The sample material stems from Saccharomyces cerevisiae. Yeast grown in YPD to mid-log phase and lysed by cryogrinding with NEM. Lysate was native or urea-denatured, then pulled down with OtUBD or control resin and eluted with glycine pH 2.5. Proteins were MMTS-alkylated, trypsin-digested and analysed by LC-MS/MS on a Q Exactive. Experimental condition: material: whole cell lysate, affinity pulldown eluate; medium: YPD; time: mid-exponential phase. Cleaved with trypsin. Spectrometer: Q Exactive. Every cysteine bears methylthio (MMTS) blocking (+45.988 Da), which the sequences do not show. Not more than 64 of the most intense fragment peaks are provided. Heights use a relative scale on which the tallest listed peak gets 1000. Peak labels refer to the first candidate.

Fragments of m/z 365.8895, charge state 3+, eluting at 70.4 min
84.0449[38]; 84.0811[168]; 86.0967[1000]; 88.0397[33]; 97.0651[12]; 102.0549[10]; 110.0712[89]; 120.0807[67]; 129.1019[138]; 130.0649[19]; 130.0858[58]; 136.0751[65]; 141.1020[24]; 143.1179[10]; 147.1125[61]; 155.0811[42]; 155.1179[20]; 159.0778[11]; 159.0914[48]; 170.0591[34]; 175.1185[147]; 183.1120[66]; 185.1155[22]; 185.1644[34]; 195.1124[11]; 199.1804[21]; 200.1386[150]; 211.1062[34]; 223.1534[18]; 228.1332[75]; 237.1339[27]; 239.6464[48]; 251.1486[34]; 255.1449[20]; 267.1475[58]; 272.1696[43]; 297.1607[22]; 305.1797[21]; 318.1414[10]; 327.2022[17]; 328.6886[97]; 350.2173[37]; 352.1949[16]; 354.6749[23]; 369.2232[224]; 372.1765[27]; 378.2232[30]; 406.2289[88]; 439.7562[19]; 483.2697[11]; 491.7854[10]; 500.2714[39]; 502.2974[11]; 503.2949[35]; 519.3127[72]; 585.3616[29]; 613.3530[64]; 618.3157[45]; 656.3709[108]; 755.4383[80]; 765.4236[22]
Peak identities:
147.1125,y1
305.1797,y3
406.2289,y4
519.3127,y5
656.3709,y6
328.6886,y6^2
755.4383,y7
378.2232,y7^2
491.7854,y9^2
228.1332,b2
129.1019,y1-H2O
130.0858,y1-NH3
483.2697,y9-NH3^2
211.1062,b2-NH3
200.1386,a2
159.0778,TG internal
223.1534,HI-CO internal
237.1339,VH internal
251.1486,HI internal
327.2022,NIV internal
350.2173,IVH internal
352.1949,HIT internal
84.0811,Imm-K-NH3
86.0967,Imm-L/I
110.0712,Imm-H
Rank 1: LNIVHITGTK
Est. probability: 99%
Could also be: -
Mods: none
Molecular formula: C49H86N14O14
Mass error: +1.7 ppm
Matched intensity: 63%
Protein's organism: Saccharomyces cerevisiae
Observed mass: 1094.647 Da